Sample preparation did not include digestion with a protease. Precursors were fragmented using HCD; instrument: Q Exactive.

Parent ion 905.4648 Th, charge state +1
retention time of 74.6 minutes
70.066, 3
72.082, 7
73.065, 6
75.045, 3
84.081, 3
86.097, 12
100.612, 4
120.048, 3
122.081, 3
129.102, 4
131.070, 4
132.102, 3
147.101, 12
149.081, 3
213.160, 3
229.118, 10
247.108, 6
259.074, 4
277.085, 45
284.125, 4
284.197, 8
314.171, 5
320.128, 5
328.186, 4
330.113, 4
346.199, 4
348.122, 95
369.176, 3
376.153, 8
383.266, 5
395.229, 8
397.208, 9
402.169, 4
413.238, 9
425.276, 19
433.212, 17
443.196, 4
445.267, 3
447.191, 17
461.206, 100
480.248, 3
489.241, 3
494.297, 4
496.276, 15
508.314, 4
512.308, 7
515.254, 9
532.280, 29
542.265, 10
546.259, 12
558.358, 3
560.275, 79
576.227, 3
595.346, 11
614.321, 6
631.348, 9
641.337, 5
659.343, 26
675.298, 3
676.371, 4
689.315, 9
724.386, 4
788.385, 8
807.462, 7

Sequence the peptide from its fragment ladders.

A precursor at m/z 905.4648 with charge 1+ means a neutral mass of 904.458 Da.

Take a proton (1.007) as the start and read the b series from the N-terminus:
b2 277.085: +276.078 = a gap that fits E + M(+15.99) (order open)
b3 348.122: +71.037 = A
b4 461.206: +113.084 = L/I
b5 560.275: +99.069 = V
b6 659.343: +99.068 = V
b7 788.385: +129.042 = E
From the final b ion to the whole peptide (MH+ minus water): 99.07 = V

Partial sequence: [276.078]ALVVEV. Mass does not tell L from I, so L stands for either.

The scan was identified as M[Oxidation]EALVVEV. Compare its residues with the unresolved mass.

Gap 276.078 -> M[Oxidation]E (276.078)
Calculated mass 904.458 Da; observed 904.458 Da.

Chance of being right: 99%
What each peak is: 461.206 = b4 | 348.122 = b3 | 560.275 = b5 | 277.085 = b2 | 532.280 = a5 | 659.343 = b6 | 433.212 = a4 | 496.276 = b5-CH4SO | 86.097 = immonium L/I | 595.346 = b6-CH4SO | 542.265 = b5-H2O | 229.118 = y2-H2O | 413.238 = internal EALV | 631.348 = a6 | 397.208 = b4-CH4SO | 284.197 = internal ALV | 788.385 = b7 | 72.082 = immonium V | 320.128 = a3 | 383.266 = internal ALVV | 641.337 = b6-H2O | 314.171 = internal EAL | 443.196 = b4-H2O | 346.199 = y3 | 724.386 = b7-CH4SO | 284.125 = b3-CH4SO | 328.186 = y3-H2O | 120.048 = a1 | 213.160 = internal LV | 445.267 = y4